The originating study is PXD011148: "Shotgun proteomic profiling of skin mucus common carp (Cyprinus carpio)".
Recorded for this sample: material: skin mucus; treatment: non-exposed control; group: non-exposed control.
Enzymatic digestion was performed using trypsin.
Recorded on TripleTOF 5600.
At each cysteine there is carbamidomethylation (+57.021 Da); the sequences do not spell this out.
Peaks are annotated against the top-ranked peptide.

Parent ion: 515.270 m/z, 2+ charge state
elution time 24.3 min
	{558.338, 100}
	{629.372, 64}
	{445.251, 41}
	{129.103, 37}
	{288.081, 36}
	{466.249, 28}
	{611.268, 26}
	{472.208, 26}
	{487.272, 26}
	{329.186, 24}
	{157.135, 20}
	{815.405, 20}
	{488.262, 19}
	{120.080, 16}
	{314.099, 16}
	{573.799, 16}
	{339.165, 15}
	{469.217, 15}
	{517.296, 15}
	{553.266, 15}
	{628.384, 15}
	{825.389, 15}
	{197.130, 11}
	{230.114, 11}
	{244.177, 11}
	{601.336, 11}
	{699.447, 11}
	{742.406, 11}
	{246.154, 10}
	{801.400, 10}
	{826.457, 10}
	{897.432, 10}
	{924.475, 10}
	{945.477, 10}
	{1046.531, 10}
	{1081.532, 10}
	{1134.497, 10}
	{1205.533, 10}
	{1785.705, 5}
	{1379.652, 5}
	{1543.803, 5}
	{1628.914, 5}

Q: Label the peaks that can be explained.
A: y2 246.15, b3 288.08, y4 445.25, b5 472.21, y5 558.34, y6 629.37

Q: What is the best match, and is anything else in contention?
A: DGDLALAQAR
Assignment confidence: confident

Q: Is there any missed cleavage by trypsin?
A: None were missed.

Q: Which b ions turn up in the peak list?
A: b3 and b5.

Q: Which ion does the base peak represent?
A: m/z 558.338 is identified as y5, representing the last 5 residues (LAQAR), charge 1+.

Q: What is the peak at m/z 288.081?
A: m/z 288.081 is identified as b3, representing the first 3 residues (DGD), charge 1+.